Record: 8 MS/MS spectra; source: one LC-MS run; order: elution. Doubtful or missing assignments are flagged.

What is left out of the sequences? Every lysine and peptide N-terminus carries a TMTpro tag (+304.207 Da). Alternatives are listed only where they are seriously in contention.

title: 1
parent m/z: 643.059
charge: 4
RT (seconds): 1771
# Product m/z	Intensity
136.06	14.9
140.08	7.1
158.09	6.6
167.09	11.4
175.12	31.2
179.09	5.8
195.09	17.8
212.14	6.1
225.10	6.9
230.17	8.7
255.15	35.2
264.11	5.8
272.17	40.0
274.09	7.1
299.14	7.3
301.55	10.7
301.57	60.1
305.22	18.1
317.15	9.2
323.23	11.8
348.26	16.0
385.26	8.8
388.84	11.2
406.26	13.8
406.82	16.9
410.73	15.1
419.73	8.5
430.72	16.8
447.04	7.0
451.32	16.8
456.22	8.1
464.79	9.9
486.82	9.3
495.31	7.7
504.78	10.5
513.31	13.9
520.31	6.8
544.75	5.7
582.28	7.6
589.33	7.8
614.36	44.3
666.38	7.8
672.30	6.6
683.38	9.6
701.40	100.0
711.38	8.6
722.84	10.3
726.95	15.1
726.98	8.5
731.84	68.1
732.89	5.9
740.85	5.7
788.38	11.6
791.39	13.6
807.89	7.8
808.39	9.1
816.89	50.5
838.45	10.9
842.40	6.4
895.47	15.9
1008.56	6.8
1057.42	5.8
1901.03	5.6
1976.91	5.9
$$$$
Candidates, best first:
1) TNS(+79.97)SDSERSPDLGHSTQIPR selected as M+1, likely
2) TNSS(+79.97)DSERSPDLGHSTQIPR selected as M+1, unlikely
3) TNSSDS(+79.97)ERSPDLGHSTQIPR selected as M+1, unlikely
Too few site-determining ions to place the modification firmly.
Fragment annotation (first sequence): [(158.09, "y1-NH3"), (167.09, "int(GH-CO)"), (175.12, "y1"), (195.09, "int(GH)"), (225.10, "int(HS)"), (255.15, "y2-NH3"), (272.17, "y2"), (299.14, "int(STQ-H2O)"), (305.22, "whole tag"), (317.15, "int(STQ)"), (385.26, "y3"), (406.26, "b1"), (410.73, "y7-H2O^2"), (419.73, "y7^2"), (456.22, "int(RSPD)"), (495.31, "y4-H2O"), (504.78, "y9^2"), (513.31, "y4"), (520.31, "b2"), (582.28, "b8-H3PO4^2"), (589.33, "b3-H3PO4"), (614.36, "y5"), (683.38, "y6-H2O"), (701.40, "y6"), (731.84, "b11-H3PO4^2"), (788.38, "b12-H3PO4^2"), (791.39, "b5-H3PO4"), (816.89, "b13-H3PO4^2"), (838.45, "y7"), (895.47, "y8"), (1008.56, "y9")]

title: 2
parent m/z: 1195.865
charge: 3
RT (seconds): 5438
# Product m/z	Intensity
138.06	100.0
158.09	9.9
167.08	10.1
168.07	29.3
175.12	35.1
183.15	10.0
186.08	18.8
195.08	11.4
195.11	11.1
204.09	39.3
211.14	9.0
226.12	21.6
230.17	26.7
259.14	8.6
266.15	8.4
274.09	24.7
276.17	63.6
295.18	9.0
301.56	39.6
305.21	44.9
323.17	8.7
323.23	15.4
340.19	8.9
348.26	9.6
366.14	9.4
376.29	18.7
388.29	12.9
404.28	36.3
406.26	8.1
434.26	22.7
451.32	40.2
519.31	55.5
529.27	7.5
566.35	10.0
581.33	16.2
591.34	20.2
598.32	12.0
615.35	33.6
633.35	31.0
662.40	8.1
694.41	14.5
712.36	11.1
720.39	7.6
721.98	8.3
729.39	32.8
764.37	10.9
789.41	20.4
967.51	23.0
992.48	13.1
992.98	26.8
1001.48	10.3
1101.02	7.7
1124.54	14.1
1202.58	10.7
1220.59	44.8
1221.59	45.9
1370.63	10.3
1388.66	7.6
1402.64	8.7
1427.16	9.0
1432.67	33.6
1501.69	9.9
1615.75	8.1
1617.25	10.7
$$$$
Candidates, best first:
1) VDNSS(+79.97)LTGESEPQTRS(+79.97)PDFTNENPLETR selected as M+1, possible
2) VDNSSLT(+79.97)GESEPQTRS(+79.97)PDFTNENPLETR selected as M+1, unlikely
Too few site-determining ions to place the modification firmly.
Fragment annotation (first sequence): [(158.09, "y1-NH3"), (175.12, "y1"), (259.14, "y2-NH3"), (276.17, "y2"), (305.21, "whole tag"), (340.19, "int(PLE)"), (376.29, "a1"), (404.28, "b1"), (519.31, "b2"), (598.32, "y5-NH3"), (615.35, "y5"), (633.35, "b3"), (712.36, "y6-NH3"), (720.39, "b4"), (729.39, "y6"), (789.41, "b5-H3PO4"), (992.48, "y17-H3PO4^2"), (992.98, "y17-H3PO4^2 isotope"), (1202.58, "y10-H2O"), (1220.59, "y10"), (1221.59, "y10 isotope"), (1432.67, "y12"), (1501.69, "y13-H3PO4")]

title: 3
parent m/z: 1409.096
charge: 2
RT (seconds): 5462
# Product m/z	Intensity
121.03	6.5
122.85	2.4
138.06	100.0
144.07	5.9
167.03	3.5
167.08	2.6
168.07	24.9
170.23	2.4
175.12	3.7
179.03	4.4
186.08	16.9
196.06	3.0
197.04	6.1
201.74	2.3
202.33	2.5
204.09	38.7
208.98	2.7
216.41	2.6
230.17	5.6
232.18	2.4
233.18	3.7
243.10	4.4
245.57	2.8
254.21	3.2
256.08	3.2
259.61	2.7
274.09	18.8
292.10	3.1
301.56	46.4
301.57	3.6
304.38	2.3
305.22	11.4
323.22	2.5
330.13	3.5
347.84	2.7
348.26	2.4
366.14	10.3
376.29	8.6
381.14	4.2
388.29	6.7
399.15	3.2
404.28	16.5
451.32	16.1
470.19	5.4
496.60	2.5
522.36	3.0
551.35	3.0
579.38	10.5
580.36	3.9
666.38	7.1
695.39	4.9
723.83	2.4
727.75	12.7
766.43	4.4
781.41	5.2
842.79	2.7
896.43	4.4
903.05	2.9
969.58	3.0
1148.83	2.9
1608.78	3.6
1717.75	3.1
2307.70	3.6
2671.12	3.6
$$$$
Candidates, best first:
1) VFDDDS(+79.97)DDIEEEEEADEK, probable
Mods: phosphorylation on S6
Elemental formula: C102[13C]14H176N21[15N]4O53P
Explained intensity: 17%
Fragment annotation: [(305.22, "whole tag"), (376.29, "a1"), (404.28, "b1"), (451.32, "y1"), (551.35, "b2"), (580.36, "y2"), (666.38, "b3"), (695.39, "y3"), (766.43, "y4"), (781.41, "b4"), (896.43, "b5")]

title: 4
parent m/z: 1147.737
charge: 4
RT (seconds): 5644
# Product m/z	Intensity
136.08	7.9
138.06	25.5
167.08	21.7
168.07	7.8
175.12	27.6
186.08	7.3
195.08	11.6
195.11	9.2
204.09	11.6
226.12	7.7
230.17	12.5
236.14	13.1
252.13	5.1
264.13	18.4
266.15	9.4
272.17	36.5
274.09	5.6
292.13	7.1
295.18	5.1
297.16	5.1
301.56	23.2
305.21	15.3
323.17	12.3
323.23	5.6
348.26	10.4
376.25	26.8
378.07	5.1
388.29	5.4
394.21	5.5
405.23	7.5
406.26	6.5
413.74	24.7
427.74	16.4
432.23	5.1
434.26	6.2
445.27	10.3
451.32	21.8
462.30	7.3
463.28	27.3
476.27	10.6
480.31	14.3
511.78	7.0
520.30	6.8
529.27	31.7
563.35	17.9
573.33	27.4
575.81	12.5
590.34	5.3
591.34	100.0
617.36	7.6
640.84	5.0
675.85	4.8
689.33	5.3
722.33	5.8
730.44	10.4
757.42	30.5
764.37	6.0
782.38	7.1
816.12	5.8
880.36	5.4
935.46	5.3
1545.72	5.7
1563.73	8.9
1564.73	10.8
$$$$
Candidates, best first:
1) TSYTPGPS(+79.97)DESFPEEEGDWEPPMS(+79.97)PAPGPAREEGFWR selected as M+2, unlikely
2) TSY(+79.97)T(+79.97)PGPSDESFPEEEGDWEPPMSPAPGPAREEGFWR selected as M+2, unlikely
3) TSYTPGPS(+79.97)DES(+79.97)FPEEEGDWEPPMSPAPGPAREEGFWR selected as M+2, unlikely
4) TSYTPGPSDES(+79.97)FPEEEGDWEPPMS(+79.97)PAPGPAREEGFWR selected as M+2, unlikely
Too few site-determining ions to place the modification firmly.
Fragment annotation (first sequence): [(136.08, "imm Y"), (175.12, "y1"), (305.21, "whole tag"), (406.26, "b1"), (757.42, "b4")]

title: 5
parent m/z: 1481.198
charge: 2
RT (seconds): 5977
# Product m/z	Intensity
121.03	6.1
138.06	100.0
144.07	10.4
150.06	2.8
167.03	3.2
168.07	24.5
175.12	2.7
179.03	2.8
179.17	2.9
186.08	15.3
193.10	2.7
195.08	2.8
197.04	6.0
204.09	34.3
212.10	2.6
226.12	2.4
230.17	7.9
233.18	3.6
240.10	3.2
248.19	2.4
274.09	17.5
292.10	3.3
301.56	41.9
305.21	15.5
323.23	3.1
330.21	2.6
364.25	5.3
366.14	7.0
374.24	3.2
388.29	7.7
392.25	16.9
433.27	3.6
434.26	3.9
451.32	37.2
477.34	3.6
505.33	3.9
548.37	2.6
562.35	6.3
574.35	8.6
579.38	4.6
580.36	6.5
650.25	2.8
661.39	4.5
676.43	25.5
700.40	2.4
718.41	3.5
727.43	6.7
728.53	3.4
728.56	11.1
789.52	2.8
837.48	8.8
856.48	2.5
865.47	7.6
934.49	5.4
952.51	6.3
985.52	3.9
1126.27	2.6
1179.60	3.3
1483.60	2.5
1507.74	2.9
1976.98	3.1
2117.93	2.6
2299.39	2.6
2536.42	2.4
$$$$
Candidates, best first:
1) SLS(+79.97)SGFSPEEAQQQDEEFEK selected as M+1, likely
2) SLSS(+79.97)GFSPEEAQQQDEEFEK selected as M+1, unlikely
3) SLSSGFS(+79.97)PEEAQQQDEEFEK selected as M+1, unlikely
Too few site-determining ions to place the modification firmly.
Fragment annotation (first sequence): [(305.21, "whole tag"), (364.25, "a1"), (392.25, "b1"), (451.32, "y1"), (477.34, "a2"), (505.33, "b2"), (562.35, "y2-H2O"), (574.35, "b3-H3PO4"), (580.36, "y2"), (661.39, "b4-H3PO4"), (718.41, "b5-H3PO4"), (727.43, "y3"), (856.48, "y4"), (865.47, "b6-H3PO4"), (952.51, "b7-H3PO4"), (985.52, "y5")]

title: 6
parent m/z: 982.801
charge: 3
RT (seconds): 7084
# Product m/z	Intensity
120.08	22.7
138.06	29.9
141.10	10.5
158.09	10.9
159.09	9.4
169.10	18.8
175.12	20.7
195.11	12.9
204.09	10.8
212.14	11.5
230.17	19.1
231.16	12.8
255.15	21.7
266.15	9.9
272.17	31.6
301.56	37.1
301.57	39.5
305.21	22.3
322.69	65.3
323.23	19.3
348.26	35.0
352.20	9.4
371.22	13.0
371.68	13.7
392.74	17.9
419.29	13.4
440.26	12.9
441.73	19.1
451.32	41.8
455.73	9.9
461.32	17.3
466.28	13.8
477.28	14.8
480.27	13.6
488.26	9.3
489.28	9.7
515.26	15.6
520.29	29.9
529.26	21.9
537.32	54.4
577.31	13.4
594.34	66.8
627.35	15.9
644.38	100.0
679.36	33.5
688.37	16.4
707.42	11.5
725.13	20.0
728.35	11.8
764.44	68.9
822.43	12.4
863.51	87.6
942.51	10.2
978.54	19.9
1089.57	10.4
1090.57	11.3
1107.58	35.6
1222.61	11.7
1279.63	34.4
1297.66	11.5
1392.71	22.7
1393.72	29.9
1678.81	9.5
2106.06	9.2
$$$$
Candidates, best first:
1) RNS(+79.97)PAFLST(+79.97)DLGDEDVGLGPPAPR selected as M+1, possible
2) RNS(+79.97)PAFLS(+79.97)TDLGDEDVGLGPPAPR selected as M+1, possible
Too few site-determining ions to place the modification firmly.
Fragment annotation (first sequence): [(120.08, "imm F"), (141.10, "int(PA-CO)"), (158.09, "y1-NH3"), (169.10, "int(PA)"), (175.12, "y1"), (195.11, "int(PP)"), (231.16, "b1^2"), (255.15, "y2-NH3"), (266.15, "int(PPA)"), (272.17, "y2"), (305.21, "whole tag"), (322.69, "b3-H3PO4^2"), (371.22, "b4-H3PO4^2"), (371.68, "b3^2"), (440.26, "y4"), (455.73, "b5^2"), (461.32, "b1"), (480.27, "b6-H3PO4^2"), (520.29, "y5-NH3"), (529.26, "b6^2"), (537.32, "y5"), (577.31, "y6-NH3"), (594.34, "y6"), (644.38, "b3-H3PO4"), (707.42, "y7"), (728.35, "b10-H3PO4^2"), (764.44, "y8"), (863.51, "y9"), (978.54, "y10"), (1089.57, "y11-H2O"), (1090.57, "y11-H2O isotope"), (1107.58, "y11"), (1222.61, "y12"), (1279.63, "y13"), (1392.71, "y14"), (1393.72, "y14 isotope"), (2106.06, "y21-H3PO4")]

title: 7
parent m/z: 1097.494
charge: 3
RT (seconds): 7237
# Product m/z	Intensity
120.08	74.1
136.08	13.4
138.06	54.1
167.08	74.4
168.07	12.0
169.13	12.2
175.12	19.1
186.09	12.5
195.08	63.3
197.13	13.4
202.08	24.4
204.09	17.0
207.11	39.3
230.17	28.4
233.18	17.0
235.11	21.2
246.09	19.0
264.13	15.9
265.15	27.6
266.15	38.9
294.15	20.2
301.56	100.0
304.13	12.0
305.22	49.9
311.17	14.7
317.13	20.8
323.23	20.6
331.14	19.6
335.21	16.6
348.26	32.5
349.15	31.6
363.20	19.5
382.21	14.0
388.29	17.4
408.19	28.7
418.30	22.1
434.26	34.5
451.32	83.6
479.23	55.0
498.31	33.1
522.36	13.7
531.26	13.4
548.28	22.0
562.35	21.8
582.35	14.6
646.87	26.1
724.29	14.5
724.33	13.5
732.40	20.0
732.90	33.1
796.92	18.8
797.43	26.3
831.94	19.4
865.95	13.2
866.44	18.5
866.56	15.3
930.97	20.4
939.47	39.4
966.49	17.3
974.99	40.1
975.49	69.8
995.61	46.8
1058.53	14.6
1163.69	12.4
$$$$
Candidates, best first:
1) EKEPAEGNES(+79.97)SEAPS(+79.97)PVNAMNSFV selected as M+2, unlikely
2) EKEPAEGNESS(+79.97)EAPS(+79.97)PVNAMNSFV selected as M+2, unlikely
3) EKEPAEGNES(+79.97)SEAPSPVNAMNS(+79.97)FV selected as M+2, unlikely
4) EKEPAEGNESS(+79.97)EAPSPVNAMNS(+79.97)FV selected as M+2, unlikely
Too few site-determining ions to place the modification firmly.
Fragment annotation (first sequence): [(120.08, "imm F"), (265.15, "y2"), (305.22, "whole tag"), (311.17, "int(PVN)"), (317.13, "int(NAM)"), (331.14, "int(NSF-H2O)"), (349.15, "int(NSF)"), (382.21, "int(PVNA)"), (434.26, "b1"), (498.31, "b3^2"), (582.35, "b5^2"), (646.87, "b6^2"), (732.40, "b8^2"), (732.90, "b8^2 isotope"), (796.92, "b9^2"), (797.43, "b9^2 isotope"), (866.56, "b2"), (939.47, "b12-H3PO4^2"), (974.99, "b13-H3PO4^2"), (975.49, "b13-H3PO4^2 isotope"), (995.61, "b3"), (1163.69, "b5")]

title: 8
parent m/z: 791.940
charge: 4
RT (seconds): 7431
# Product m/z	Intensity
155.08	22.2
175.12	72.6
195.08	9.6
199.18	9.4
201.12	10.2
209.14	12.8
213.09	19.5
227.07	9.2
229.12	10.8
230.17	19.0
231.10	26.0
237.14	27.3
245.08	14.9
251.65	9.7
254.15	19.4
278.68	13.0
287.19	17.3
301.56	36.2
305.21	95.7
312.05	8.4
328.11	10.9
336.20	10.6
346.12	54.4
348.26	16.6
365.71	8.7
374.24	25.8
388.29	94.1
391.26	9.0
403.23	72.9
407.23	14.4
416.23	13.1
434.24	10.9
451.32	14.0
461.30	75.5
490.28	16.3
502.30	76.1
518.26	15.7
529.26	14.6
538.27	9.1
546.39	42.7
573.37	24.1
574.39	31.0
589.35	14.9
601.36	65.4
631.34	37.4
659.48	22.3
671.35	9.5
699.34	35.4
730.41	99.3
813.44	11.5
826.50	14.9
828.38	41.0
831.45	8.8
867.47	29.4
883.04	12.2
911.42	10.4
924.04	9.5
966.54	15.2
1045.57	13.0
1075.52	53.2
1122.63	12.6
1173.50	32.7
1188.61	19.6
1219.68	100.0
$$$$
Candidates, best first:
1) S(+79.97)QVETEDLILKPGVVHVIDIDR selected as M+1, confident
Mods: phosphorylation on S1
Elemental formula: C125[13C]14H234N31[15N]4O45P
Explained intensity: 73%
Fragment annotation: [(155.08, "int(PG)"), (175.12, "y1"), (201.12, "int(VE-CO)"), (209.14, "int(VH-CO)"), (213.09, "int(ET-H2O)"), (227.07, "int(ED-H2O)"), (229.12, "int(VE)"), (231.10, "int(ET)"), (237.14, "int(VH)"), (245.08, "int(ED)"), (254.15, "int(PGV)"), (305.21, "whole tag"), (328.11, "int(TED-H2O)"), (336.20, "int(VVH)"), (346.12, "int(TED)"), (365.71, "y6^2"), (403.23, "y3"), (434.24, "y7^2"), (490.28, "int(PGVVH)"), (502.30, "b2-H3PO4"), (518.26, "y4"), (546.39, "int(LK)"), (589.35, "int(PGVVHV)"), (601.36, "b3-H3PO4"), (631.34, "y5"), (659.48, "int(ILK)"), (671.35, "a3"), (699.34, "b3"), (730.41, "y6"), (826.50, "y12^2"), (828.38, "b4"), (831.45, "b5-H3PO4"), (867.47, "y7"), (883.04, "y13^2"), (911.42, "b5-H2O"), (924.04, "b11-H3PO4^2"), (966.54, "y8"), (1075.52, "b7-H3PO4"), (1122.63, "y10"), (1173.50, "b7"), (1188.61, "b8-H3PO4"), (1219.68, "y11")]

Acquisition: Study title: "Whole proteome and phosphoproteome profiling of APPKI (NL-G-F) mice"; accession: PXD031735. The sample under study is from Mus musculus. Sample details: material: brain. Protease for the digest: trypsin. Fragment spectra were generated by HCD and measured on Q Exactive HF.